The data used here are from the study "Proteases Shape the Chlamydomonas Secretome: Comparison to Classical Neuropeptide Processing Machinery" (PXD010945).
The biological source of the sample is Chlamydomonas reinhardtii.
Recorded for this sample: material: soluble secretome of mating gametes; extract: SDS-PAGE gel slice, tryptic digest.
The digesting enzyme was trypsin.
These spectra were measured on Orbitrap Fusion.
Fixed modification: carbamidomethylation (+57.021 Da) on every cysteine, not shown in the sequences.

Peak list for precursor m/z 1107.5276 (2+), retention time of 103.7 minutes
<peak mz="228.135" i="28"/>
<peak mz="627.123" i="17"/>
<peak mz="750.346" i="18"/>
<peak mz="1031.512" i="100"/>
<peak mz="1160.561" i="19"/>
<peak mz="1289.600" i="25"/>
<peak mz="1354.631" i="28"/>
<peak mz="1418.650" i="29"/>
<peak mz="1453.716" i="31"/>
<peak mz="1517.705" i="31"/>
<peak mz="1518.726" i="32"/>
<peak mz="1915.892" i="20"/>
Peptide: GGIAPDSVVEEEPAILADM[+15.9949]ER 90%
Monoisotopic mass: 2213.0522 Da | Error: -5.2 ppm | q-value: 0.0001 | Organism: Chlamydomonas reinhardtii | Neutral mass: 2213.041 Da
Peak annotations:
750.346 y6
1031.512 y9 +PAI
1160.561 y10 +E
1289.600 y11 +E
1418.650 y12 +E
1517.705 y13 +V
1915.892 y17
228.135 b3 +GGI
1453.716 y13-CH4SO